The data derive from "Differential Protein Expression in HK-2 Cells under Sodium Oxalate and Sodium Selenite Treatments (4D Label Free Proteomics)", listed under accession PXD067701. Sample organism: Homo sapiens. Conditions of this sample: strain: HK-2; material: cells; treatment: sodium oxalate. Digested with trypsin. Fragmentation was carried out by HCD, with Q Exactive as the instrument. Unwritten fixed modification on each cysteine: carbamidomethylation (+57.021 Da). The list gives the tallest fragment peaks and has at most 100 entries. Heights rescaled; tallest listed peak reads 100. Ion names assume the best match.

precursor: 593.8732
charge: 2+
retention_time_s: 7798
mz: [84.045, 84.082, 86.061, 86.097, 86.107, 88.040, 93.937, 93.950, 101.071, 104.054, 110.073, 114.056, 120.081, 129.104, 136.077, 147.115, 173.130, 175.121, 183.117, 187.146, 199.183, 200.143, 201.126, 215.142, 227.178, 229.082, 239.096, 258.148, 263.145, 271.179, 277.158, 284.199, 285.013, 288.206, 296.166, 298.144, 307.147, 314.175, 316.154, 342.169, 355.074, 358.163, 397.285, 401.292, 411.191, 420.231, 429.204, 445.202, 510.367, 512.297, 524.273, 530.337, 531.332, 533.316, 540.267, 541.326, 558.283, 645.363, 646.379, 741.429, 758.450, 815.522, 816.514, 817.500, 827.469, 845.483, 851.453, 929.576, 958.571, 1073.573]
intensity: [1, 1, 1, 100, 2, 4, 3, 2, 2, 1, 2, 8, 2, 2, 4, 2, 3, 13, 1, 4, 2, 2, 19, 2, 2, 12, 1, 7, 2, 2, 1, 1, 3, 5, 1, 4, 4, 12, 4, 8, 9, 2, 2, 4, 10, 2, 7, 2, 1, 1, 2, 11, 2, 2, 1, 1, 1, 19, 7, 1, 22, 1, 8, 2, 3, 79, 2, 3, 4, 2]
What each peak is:
84.082: immonium K-NH3
86.097: immonium L/I
129.104: y1-H2O
147.115: y1
258.148: b3
284.199: int GLI
307.147: y2
397.285: int LIGL
420.231: y3
533.316: y4
541.326: b6
816.514: y7
929.576: y8
Peptide call: SGLIGLLLICK 80%
Measured neutral mass: 1185.732 Da